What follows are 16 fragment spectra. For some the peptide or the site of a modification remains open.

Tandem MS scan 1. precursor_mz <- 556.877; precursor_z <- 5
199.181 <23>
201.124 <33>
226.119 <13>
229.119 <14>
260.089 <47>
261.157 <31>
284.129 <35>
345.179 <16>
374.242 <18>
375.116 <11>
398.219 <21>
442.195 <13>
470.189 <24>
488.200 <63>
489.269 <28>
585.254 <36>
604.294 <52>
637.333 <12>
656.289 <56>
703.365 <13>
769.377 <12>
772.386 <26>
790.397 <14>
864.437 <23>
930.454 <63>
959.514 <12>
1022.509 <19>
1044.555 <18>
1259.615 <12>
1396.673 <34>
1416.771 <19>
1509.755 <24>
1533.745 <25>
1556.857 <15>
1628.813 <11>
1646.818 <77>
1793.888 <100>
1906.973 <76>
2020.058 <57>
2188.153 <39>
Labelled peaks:
260.089: b3
261.157: y2
374.242: y3
398.219: int. IFH
470.189: b5-H2O
488.200: b5
489.269: y4
585.254: b6
604.294: y5
656.289: b7
703.365: y6
769.377: b8
772.386: y7-H2O
790.397: y7
Interpretation: SGDIDPAIIFHLHDTLGM[Carbamidomethyl]SVDDINK [40%]; alternatively SGDIDPAIIFH[Carbamidomethyl]LHDTLGMSVDDINK [10%]; alternatively SGDIDPAIIFHLH[Carbamidomethyl]DTLGMSVDDINK [10%]; alternatively SGDIDPAIIFHLHD[Carbamidomethyl]TLGMSVDDINK [10%]

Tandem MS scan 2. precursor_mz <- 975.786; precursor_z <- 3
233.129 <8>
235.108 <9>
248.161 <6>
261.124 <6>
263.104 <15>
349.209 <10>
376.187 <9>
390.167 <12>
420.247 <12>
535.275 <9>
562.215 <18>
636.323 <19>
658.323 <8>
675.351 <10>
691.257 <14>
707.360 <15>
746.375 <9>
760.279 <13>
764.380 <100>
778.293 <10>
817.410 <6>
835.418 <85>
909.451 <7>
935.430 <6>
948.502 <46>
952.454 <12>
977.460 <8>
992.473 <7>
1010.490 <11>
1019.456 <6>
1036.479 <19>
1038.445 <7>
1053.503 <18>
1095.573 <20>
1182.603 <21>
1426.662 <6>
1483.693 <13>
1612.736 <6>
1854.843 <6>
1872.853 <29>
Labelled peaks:
233.129: int. PY-CO
235.108: a2
248.161: y2
261.124: int. PY
263.104: b2
349.209: y3
376.187: b3
390.167: int. PYE
420.247: y4
535.275: y5
562.215: int. PYEGD
636.323: y6
658.323: b5-NH3
675.351: b5
691.257: int. PYEGDE
707.360: y7
746.375: y8-H2O
764.380: y8
817.410: y9-H2O
835.418: y9
935.430: b7-NH3
948.502: y10
952.454: b7
1036.479: b8-NH3
1053.503: b8
1095.573: y11
1182.603: y12
1426.662: y14
1483.693: y15
1612.736: y16
1854.843: y18-H2O
1872.853: y18
Interpretation: DFIQK[Carbamyl]NYTPYEGDESFLAGATDATTK [90%]

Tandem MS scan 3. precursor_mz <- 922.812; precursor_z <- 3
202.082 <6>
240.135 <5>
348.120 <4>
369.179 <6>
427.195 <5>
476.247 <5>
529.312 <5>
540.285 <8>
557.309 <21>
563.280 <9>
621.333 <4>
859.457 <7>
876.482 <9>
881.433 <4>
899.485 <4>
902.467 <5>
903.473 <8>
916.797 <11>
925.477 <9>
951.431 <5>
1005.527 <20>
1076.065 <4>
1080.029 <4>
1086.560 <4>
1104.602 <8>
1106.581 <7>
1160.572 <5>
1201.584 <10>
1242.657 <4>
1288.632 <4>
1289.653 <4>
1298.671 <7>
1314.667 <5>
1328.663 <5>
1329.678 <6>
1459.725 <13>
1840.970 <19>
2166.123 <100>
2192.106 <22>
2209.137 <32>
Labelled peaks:
202.082: int. NS
240.135: int. PAA
369.179: int. PAAE
427.195: b4-NH3
476.247: y4
529.312: a5
540.285: b5-NH3
557.309: b5
563.280: y5
621.333: y11++
859.457: y8-NH3
876.482: y8
916.797: prec-NH3+++
925.477: b9
1005.527: y9
1104.602: y10
1840.970: y16
2192.106: y20-NH3
2209.137: y20
Interpretation: KNSNLPAAEPLKM[Oxidation]NHVESLLSSNQK picked at isotope +1 [90%]

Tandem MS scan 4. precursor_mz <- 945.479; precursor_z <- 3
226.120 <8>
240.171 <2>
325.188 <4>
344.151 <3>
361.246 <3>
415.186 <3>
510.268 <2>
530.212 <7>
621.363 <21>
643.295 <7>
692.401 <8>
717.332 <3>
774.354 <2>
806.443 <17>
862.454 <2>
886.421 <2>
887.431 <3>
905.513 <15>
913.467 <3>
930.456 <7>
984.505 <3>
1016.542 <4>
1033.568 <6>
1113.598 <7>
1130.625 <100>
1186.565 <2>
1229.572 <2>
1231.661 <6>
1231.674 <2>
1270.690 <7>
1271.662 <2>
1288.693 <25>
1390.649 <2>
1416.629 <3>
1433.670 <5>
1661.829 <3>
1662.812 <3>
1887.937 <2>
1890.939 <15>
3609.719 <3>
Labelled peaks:
226.120: int. PQ
325.188: int. PQV
361.246: y3
415.186: b4
510.268: int. PQVNA
530.212: b5
621.363: y5
643.295: b6
692.401: y6
717.332: b13++
806.443: y7
886.421: b8
905.513: y8
1016.542: y9-NH3
1033.568: y9
1113.598: y10-NH3
1130.625: y10
1229.572: b11
1231.674: y11
1270.690: y12-H2O
1271.662: y12-NH3
1288.693: y12
1416.629: b13-NH3
1433.670: b13
Interpretation: ADLDDIKDGK[Carbamyl]DFGIGTPQVNAPYTLK [85%]

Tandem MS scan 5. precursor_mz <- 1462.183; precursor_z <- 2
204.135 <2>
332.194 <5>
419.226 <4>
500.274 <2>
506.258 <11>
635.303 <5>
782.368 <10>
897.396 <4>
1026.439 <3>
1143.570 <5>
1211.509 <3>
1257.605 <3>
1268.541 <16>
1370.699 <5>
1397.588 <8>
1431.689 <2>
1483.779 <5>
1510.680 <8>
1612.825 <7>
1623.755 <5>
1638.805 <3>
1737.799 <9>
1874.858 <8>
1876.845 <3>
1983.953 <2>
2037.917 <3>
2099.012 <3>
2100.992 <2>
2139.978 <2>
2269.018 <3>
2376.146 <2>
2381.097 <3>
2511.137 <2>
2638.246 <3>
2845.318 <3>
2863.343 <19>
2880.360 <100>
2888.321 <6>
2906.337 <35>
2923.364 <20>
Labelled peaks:
204.135: y2
332.194: y4
419.226: y5
500.274: int. EKEI
506.258: y6
635.303: y7
782.368: y8
897.396: y9
1026.439: y10
1268.541: y13
1397.588: y14
1510.680: y15
1623.755: y16
1638.805: b13-NH3
1737.799: y17
1874.858: y18
2037.917: y19
2381.097: y22
2638.246: y24
2923.364: prec
Interpretation: [Carbamyl]-LEKEIETYHNLLEGGQEDFESSGAGK [65%]; alternatively LEK[Carbamyl]EIETYHNLLEGGQEDFESSGAGK [15%]

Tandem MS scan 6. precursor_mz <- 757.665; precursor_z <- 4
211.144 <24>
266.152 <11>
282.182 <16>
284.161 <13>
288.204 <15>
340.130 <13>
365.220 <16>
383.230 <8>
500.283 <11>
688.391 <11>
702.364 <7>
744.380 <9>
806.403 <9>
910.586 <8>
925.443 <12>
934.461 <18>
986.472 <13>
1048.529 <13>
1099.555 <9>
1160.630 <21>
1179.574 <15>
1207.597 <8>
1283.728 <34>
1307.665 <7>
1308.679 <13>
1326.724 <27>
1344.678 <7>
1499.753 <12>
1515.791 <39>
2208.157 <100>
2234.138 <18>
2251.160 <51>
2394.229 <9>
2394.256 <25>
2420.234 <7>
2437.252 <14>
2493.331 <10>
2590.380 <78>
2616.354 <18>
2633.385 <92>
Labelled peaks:
266.152: int. PVS-H2O
282.182: b3
284.161: int. PVS
383.230: int. PVSV
688.391: y6
1283.728: y12
1308.679: y24-NH3++
2234.138: y20-NH3
2251.160: y20
2394.256: b23-NH3
2420.234: y22-NH3
2437.252: y22
2493.331: b24-NH3
2616.354: y24-NH3
2633.385: y24
Interpretation: ALPLPVSVPSHC[Carbamidomethyl]ALMK[Carbamyl]PAADKLAVELEK [15%]; alternatively ALPLPVSVPSHC[Carbamidomethyl]ALMKPAADK[Carbamyl]LAVELEK [15%]

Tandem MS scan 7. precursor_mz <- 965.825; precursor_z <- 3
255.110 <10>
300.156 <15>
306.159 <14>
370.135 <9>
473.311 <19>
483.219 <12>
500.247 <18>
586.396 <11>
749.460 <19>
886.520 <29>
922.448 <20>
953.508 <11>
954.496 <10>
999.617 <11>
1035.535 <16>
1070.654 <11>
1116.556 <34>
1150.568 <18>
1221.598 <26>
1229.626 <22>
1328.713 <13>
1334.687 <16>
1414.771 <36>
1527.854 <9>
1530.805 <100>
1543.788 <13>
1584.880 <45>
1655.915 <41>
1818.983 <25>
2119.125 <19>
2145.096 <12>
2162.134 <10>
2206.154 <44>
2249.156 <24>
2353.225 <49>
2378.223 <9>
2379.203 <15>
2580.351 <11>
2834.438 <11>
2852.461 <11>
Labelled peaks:
255.110: b3-H2O
370.135: b4-NH3
473.311: y5
483.219: b5-NH3
500.247: b5
586.396: y6
749.460: y7
886.520: y8
999.617: y9
1070.654: y10
1414.771: y13
1527.854: y14
1584.880: y15
1655.915: y16
1818.983: y17
2145.096: y20-NH3
2162.134: y20
2249.156: y21
2378.223: y22-H2O
2379.203: y22-NH3
Interpretation: NGTNLFSGDK[Carbamyl]YAGLSEQALHYIGGVIK [90%]

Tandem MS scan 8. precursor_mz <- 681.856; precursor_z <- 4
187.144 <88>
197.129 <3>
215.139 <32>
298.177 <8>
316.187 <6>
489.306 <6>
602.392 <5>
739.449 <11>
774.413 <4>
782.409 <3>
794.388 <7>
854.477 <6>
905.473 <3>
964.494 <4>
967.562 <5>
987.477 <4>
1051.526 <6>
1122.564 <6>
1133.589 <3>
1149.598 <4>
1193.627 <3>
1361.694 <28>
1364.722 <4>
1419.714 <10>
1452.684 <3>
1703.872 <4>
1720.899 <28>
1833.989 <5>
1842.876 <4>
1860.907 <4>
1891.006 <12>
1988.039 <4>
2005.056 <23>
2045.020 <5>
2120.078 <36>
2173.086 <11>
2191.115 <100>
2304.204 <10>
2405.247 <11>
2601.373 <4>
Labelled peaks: none made
Interpretation: unidentified

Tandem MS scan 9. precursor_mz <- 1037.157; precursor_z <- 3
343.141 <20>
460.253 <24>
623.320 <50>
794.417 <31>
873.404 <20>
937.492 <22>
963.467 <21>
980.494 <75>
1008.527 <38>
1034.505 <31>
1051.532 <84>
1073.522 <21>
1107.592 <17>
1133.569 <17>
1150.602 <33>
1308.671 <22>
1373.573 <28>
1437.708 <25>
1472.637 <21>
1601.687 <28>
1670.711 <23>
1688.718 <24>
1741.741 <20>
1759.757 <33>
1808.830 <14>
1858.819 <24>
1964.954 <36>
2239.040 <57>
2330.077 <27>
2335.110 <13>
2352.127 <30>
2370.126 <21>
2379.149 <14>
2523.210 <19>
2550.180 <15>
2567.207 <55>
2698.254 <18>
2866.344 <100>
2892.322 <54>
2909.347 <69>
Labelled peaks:
343.141: int. PNM
460.253: y4
623.320: y5
794.417: y6
963.467: y7-NH3
980.494: y7
1034.505: y8-NH3
1051.532: y8
1073.522: b9
1133.569: y9-NH3
1150.602: y9
1308.671: y11
1437.708: y12
2379.149: y19
2550.180: y21-NH3
2567.207: y21
2698.254: y22
2892.322: y24-NH3
2909.347: y24
Interpretation: VTPNMSTWRPC[Carbamidomethyl]DQVESAVAWK[Carbamyl]YGVER [90%]

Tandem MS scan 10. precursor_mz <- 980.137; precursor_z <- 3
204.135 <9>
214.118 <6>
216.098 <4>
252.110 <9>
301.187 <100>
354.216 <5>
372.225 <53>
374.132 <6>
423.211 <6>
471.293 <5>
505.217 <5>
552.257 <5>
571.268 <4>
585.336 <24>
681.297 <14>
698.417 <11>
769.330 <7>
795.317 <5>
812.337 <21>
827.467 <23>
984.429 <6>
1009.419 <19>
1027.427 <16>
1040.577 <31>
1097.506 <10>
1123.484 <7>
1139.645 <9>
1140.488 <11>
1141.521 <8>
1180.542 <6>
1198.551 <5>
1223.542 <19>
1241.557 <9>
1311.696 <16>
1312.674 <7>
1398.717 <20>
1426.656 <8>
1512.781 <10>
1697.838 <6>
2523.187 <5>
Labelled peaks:
204.135: y2
214.118: int. VN
216.098: int. SQ
252.110: b2
301.187: y3
354.216: y4-H2O
372.225: y4
374.132: int. NSGD
423.211: b3
471.293: y5
505.217: b8-H2O++
552.257: b4
585.336: y6
681.297: b5
698.417: y7
795.317: b6-NH3
812.337: b6
827.467: y8
1009.419: b8-H2O
1027.427: b8
1040.577: y10
1123.484: b9-NH3
1139.645: y11
1223.542: b10-H2O
1241.557: b10
1311.696: y13
1398.717: y14
1512.781: y15
1697.838: y17
Interpretation: NHK[Carbamyl]EEMSQLTGQNSGDVNVEINVAPGK [90%]

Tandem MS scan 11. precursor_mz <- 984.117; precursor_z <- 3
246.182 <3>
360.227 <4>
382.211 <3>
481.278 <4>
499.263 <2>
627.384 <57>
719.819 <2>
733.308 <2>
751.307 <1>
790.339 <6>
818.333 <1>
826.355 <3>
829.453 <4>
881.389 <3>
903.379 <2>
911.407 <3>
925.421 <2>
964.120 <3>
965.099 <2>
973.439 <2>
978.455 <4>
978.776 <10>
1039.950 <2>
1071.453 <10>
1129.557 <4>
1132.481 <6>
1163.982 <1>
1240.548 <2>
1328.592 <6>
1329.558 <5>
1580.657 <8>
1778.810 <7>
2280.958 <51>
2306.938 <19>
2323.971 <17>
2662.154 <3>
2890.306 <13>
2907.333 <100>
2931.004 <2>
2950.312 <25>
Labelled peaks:
246.182: y2
360.227: y3
382.211: int. PGLN
481.278: int. PGLNV
499.263: b4
627.384: y6
733.308: b12++
790.339: b13++
881.389: b15-NH3++
925.421: b16++
973.439: b17-H2O++
1039.950: b18++
1071.453: b9
1778.810: b15
2662.154: y24-H2O
Interpretation: LRDNPEC[Carbamidomethyl]ADQEHNAKANDQ[Deamidated]DPGLNVK picked at isotope +1 [65%]; alternatively LRDNPEC[Carbamidomethyl]ADQEHNAKAN[Deamidated]DQDPGLNVK picked at isotope +1 [15%]; alternatively LRDNPEC[Carbamidomethyl]ADQEHNAKANDQDPGLNVK picked at isotope +2 [5%]

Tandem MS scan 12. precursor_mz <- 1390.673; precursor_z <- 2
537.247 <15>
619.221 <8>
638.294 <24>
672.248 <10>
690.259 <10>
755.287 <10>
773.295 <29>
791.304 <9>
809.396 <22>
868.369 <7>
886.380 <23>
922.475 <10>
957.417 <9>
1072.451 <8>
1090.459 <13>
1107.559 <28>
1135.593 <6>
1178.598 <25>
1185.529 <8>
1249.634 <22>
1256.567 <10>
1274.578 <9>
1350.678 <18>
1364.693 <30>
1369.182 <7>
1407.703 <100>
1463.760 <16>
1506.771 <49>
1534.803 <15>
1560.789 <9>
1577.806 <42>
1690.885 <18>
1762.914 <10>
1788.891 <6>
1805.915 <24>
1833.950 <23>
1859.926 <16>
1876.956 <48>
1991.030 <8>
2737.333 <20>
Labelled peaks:
537.247: y5
619.221: b6
638.294: y6
672.248: b7-H2O
690.259: b7
773.295: b8-H2O
791.304: b8
809.396: y7
886.380: b9-H2O
922.475: y8
957.417: b10-H2O
1072.451: b11-H2O
1090.459: b11
1107.559: y10
1178.598: y11
1185.529: b12-H2O
1249.634: y12
1256.567: b13-H2O
1274.578: b13
1350.678: y13
1407.703: y14
1506.771: y15
1560.789: y16-NH3
1577.806: y16
1690.885: y17
1788.891: y18-NH3
1805.915: y18
1859.926: y19-NH3
1876.956: y19
Interpretation: SGETEDATIADLAVGTAAGQIK[Carbamyl]TGSMSR [90%]

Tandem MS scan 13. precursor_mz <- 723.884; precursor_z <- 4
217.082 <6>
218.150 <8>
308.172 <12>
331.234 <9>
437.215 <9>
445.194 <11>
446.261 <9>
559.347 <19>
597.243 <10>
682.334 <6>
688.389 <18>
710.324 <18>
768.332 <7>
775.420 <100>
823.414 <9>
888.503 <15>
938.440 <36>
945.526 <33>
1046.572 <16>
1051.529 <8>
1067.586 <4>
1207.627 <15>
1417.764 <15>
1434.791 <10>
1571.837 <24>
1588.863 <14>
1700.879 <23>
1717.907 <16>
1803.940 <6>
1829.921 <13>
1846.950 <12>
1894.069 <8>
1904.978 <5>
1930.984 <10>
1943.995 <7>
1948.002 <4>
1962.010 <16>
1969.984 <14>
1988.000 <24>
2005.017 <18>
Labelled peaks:
217.082: int. SE
218.150: y2
308.172: b3
331.234: y3
437.215: b4
445.194: int. SELD
446.261: y4
559.347: y5
597.243: b5
682.334: a6
688.389: y6
710.324: b6
775.420: y7
823.414: b7
888.503: y8
938.440: b8
945.526: y9
1046.572: y10
1051.529: b9
1207.627: b10
1417.764: b12
1571.837: b13-NH3
1588.863: b13
1700.879: b14-NH3
1717.907: b14
1829.921: b15-NH3
1846.950: b15
1930.984: b16-NH3
1948.002: b16
1988.000: b17-NH3
2005.017: b17
Interpretation: VAHEC[Carbamidomethyl]ILDIRPLK[Carbamyl]EETGISELDIAK [90%]

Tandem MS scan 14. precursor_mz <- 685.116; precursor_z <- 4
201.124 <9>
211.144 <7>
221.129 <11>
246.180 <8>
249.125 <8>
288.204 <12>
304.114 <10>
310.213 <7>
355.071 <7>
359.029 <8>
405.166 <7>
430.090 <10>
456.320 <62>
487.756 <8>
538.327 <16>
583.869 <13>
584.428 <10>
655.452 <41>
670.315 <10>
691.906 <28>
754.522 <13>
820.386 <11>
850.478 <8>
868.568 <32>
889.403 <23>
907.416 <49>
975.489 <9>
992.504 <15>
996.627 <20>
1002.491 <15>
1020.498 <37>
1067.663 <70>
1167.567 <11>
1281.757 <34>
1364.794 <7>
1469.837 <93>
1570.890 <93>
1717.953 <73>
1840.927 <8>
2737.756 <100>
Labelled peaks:
201.124: int. SL
211.144: int. PL
221.129: int. FT-CO
246.180: y2
249.125: int. FT
304.114: int. STD
310.213: int. PLV
405.166: int. TSTD
456.320: y4
583.869: y11++
655.452: y6
691.906: y13++
754.522: y7
820.386: b7
850.478: y16-H2O++
868.568: y8
889.403: b8-H2O
907.416: b8
992.504: a9
996.627: y9
1002.491: b9-H2O
1020.498: b9
1067.663: y10
1167.567: b10
1281.757: y12
1364.794: y13-H2O
1469.837: y14
1570.890: y15
1717.953: y16
Interpretation: LKN[Deamidated]GYQDSLFTSTDVAQNVAKPLVK [90%]

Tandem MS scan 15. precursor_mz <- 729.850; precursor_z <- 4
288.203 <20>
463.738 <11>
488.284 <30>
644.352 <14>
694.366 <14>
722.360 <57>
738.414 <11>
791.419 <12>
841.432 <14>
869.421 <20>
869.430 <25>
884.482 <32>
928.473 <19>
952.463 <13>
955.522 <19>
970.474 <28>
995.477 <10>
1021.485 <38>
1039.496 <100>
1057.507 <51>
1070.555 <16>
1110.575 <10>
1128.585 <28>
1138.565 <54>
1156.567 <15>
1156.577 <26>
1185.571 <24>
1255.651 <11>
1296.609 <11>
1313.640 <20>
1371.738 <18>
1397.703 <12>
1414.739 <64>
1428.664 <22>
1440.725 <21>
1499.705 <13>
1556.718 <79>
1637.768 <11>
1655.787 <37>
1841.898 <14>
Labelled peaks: none made
Interpretation: no peptide assigned

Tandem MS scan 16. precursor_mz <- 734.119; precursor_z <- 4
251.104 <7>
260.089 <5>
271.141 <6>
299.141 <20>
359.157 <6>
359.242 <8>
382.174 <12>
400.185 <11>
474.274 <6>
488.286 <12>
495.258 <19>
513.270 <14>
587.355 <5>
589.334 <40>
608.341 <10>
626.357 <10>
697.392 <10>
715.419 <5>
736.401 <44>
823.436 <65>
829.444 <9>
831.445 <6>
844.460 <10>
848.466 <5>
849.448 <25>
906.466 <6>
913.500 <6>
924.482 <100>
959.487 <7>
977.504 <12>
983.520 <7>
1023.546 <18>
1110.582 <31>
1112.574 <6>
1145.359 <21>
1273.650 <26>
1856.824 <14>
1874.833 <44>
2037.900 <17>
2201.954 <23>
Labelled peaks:
251.104: int. YS
260.089: int. GSD
271.141: int. AAQ
359.157: int. VGSD
359.242: y3
382.174: b4-H2O
400.185: b4
488.286: y4
495.258: b5-H2O
513.270: b5
589.334: y5
608.341: b6-H2O
626.357: b6
697.392: b7
736.401: y6
823.436: y7
906.466: y8-H2O
924.482: y8
983.520: b9
1023.546: y9
1110.582: y10
1273.650: y11
Interpretation: EAAQILAK[Carbamyl]DYGVGSDVYSVTSFTELAR [90%]

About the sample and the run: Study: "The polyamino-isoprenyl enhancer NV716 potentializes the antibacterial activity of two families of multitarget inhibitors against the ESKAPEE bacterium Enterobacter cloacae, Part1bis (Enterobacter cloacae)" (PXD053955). Sample: Enterobacter cloacae. Cleavage enzyme: trypsin. The spectra were recorded on Q Exactive Plus. Charge deconvolution was applied to those fragments whose charge was readable.